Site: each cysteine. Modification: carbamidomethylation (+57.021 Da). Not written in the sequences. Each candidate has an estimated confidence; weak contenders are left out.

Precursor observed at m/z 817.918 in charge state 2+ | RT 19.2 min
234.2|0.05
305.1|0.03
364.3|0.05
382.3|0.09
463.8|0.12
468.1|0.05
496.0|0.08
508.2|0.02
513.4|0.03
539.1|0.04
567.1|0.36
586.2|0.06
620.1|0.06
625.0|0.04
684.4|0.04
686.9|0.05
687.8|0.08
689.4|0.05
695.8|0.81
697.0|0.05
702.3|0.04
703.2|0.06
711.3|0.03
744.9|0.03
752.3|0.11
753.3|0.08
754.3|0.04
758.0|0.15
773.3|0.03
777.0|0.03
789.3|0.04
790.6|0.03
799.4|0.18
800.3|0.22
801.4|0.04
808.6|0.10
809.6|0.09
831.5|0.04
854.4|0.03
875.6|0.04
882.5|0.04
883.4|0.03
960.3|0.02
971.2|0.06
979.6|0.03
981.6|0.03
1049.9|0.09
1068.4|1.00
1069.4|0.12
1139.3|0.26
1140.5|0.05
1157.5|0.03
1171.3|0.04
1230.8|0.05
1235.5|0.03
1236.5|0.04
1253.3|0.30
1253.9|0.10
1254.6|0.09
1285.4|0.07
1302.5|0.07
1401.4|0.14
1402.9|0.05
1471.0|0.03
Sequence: MIHNAPYTSSSIVSK
ID confidence: 0.99
Not ruled out: nothing close
Mods: none
Molecular formula: C71H115N19O23S
Intensity explained: 59%
From protein: Iron-regulated ABC transporter membrane component SufB (C8U37_11210, A0A2T5IIW4)
Precursor neutral mass: 1633.821 Da
Fragment ions: y6 (620.1), y9 +YTS (971.2), y10 +P (1068.4), y11 +A (1139.3), y12 +N (1253.3), y13++ +H (695.8), y14++ +I (752.3), b3 +MIH (382.3), b4 +N (496.0), b5 +A (567.1), b12 (1302.5), b13 +V (1401.4), y12-H2O (1235.5), y12-NH3 (1236.5), b11-H2O (1171.3), b12-NH3 (1285.4), a4 (468.1), a5 (539.1), y10 iso1 (1069.4)

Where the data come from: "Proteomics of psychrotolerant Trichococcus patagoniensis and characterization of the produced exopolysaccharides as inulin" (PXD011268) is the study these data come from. The sample derives from Trichococcus patagoniensis. Conditions of this sample: strain: DSM 18806T; material: cells; treatment: growth at 0 °C; extract: French press lysate, in-gel tryptic digest; fraction: gel slice b. For digestion, trypsin was used. Fragmentation by CID; spectra measured on LTQ Orbitrap. Fragment masses are of low resolution, good to about 0.5 m/z.